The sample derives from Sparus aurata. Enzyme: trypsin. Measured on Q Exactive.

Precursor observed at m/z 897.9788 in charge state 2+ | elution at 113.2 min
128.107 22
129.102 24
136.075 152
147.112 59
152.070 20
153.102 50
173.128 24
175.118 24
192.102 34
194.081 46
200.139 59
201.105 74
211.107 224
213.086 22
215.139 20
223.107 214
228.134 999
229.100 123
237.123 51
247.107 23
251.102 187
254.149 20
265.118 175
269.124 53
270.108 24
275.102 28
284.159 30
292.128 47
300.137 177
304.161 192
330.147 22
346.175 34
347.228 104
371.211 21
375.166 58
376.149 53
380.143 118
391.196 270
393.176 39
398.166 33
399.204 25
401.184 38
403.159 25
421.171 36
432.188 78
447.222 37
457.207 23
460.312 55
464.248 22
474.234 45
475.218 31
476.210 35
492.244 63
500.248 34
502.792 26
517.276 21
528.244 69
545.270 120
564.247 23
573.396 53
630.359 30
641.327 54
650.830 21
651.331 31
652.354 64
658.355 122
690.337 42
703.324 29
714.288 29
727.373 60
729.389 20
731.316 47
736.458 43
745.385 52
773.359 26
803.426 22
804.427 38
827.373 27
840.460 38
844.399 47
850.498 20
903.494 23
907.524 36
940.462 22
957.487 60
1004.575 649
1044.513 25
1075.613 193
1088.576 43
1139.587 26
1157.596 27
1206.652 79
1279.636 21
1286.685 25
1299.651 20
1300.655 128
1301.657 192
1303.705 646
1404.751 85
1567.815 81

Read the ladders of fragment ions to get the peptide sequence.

Precursor (2+) at m/z 897.9788: neutral mass 1793.943 Da.

From a start of water plus a proton (19.018), the y ions read from the C-terminal end:
y1 147.112: +128.094 = K
y3 347.228: +200.116 = a gap that could be L/I + S, or T + V
y4 460.312: +113.084 = L/I
y5 573.396: +113.084 = L/I
y6 736.458: +163.062 = Y
y7 850.498: +114.040 = N
y8 907.524: +57.026 = G
y9 1004.575: +97.051 = P
y10 1075.613: +71.038 = A
y11 1206.652: +131.039 = M
y12 1303.705: +97.053 = P
y13 1404.751: +101.046 = T
y14 1567.815: +163.064 = Y
From the last y ion to the intact peptide (MH+): 227.14 = a gap that could be A + R, or L/I + N, or Q + V

The b-ion series, read from the N-terminus, with a start of 1.007 (one proton):
b2 228.134: +227.127 = a gap that could be A + R, or L/I + N, or Q + V
b3 391.196: +163.062 = Y
b4 492.244: +101.048 = T

These singly charged ions give only part of the sequence: [227.127 Da]YTPMAPGNYLL[200.116 Da]K. Read L as L or I.

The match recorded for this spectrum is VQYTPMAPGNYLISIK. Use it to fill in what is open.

227.127 Da is VQ, whose residues add up to 227.127.
200.116 Da is SI, whose residues add up to 200.116.
Its calculated mass is 1793.939 Da, and the precursor gives 1793.943.

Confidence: 0.99
Explained peaks:
y1-H2O	129.102
Imm-Y	136.075
y1	147.112
a2	200.139
internal PM-CO	201.105
b2-NH3	211.107
b2	228.134
internal PM	229.100
internal YT-CO	237.123
internal YT-H2O	247.107
internal YT	265.118
internal PGN	269.124
internal QY	292.128
internal PMA	300.137
internal TPM	330.147
y3	347.228
internal QYT-H2O	375.166
b3	391.196
internal QYT	393.176
internal TPMA	401.184
internal PGNY	432.188
y4	460.312
a4	464.248
b4-H2O	474.234
b4-NH3	475.218
b4	492.244
y9^2	502.792
internal PGNYL	545.270
y5	573.396
y12^2	652.354
internal PGNYLI	658.355
y6	736.458
b7-H2O	773.359
y7	850.498
y8	907.524
y9	1004.575
y10	1075.613
y11	1206.652
y12-NH3	1286.685
y12	1303.705
y13	1404.751
y14	1567.815